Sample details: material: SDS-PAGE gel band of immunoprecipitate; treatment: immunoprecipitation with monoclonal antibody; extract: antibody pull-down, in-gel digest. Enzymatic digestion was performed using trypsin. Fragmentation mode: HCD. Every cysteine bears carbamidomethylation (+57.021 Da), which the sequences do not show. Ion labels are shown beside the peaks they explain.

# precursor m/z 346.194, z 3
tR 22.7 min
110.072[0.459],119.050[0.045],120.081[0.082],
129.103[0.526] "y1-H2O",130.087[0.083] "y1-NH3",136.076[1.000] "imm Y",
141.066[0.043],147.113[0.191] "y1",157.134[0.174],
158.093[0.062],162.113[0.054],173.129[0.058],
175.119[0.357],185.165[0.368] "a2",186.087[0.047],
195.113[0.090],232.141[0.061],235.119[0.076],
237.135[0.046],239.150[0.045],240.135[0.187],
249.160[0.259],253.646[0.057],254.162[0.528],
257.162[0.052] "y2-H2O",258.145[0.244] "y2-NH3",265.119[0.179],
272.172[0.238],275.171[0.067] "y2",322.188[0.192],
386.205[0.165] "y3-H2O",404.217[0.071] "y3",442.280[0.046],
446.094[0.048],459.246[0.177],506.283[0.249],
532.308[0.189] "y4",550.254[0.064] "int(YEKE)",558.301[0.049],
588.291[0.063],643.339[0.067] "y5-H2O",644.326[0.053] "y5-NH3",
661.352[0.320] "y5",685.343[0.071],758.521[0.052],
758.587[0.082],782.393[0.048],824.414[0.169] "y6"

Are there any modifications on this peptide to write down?
No modifications to list.

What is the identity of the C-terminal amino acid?
Lysine, symbol K.

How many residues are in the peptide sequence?
Number of residues: 8.

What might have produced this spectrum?
VLYEKEQK
Conf.: 0.99

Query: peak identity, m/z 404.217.
mz=404.217; ion=y3; description=the last 3 residues (EQK), charge 1+

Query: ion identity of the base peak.
m/z 136.076 is assigned as imm Y, that is, the immonium ion of tyrosine.

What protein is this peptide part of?
Cleavage and polyadenylation specificity factor subunit 1 (cpsf1, A0A0R4IC37, Danio rerio), residues 1170 to 1177 (other genes whose proteins hold it: 1).